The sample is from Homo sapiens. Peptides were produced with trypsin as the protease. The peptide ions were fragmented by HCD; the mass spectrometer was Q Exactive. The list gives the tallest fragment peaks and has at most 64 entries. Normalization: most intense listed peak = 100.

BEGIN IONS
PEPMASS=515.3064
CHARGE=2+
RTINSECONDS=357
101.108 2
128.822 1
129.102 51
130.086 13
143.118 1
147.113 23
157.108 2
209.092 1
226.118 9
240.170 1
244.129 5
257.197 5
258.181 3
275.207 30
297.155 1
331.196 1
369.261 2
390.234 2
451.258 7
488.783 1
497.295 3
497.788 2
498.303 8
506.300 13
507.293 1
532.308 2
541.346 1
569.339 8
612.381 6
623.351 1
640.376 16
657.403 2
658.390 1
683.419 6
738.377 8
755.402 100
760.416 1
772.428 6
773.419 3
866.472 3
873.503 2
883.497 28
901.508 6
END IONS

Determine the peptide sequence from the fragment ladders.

The precursor sits at m/z 515.3064 with charge 2+, so the neutral mass is 1028.598 Da.

y series from the C-terminal end, starting value H2O + H+ (19.018):
y1 147.113: +128.095 = K
y2 275.207: +128.094 = K
y3 390.234: +115.027 = perhaps D
y5 532.308: +142.074 = perhaps A + A
y7 760.416: +228.108 = maybe D + L/I, or E + V, or M + P; order not shown
y8 873.503: +113.087 = L/I
The gap from the last y ion to the whole peptide (MH+) is 156.10, which corresponds to R

b ladder (N-terminus first), start = proton (1.007):
b(n) 369.261: +368.254 = a stretch that the mass alone does not identify
b(n) 498.303: +129.042 = E
b(n) 569.339: +71.036 = A
b(n) 640.376: +71.037 = A
b(n) 755.402: +115.026 = perhaps D
b(n) 883.497: +128.095 = K
Subtracting water and the last b ion from MH+: 128.10 = K

Across the two ladders, b 369.261 to the complement of y 760.416: 99.06 = V

Partial sequence: RLVEAA[115.026]KK. Each L may be isoleucine.

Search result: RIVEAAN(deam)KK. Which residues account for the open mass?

115.026 Da is N(deam), whose residues add up to 115.027.
Its calculated mass is 1028.598 Da, and the precursor gives 1028.598.

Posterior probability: 0.99
Peak annotations: b(7) at 755.402, y(1)-H2O at 129.102, y(2) at 275.207, b(8) at 883.497, y(1) at 147.113, b(6) at 640.376, prec-H2O++ at 506.300, y(1)-NH3 at 130.086, b(5) at 569.339, b(4) at 498.303, b(7)-NH3 at 738.377, a(6) at 612.381, y(2)-H2O at 257.197, int. N(deam)K at 244.129, y(2)-NH3 at 258.181, b(8)-NH3 at 866.472, K immonium at 101.108, y(3) at 390.234, b(3) at 369.261, y(5) at 532.308, y(8) at 873.503, a(5) at 541.346, b(6)-NH3 at 623.351, y(7) at 760.416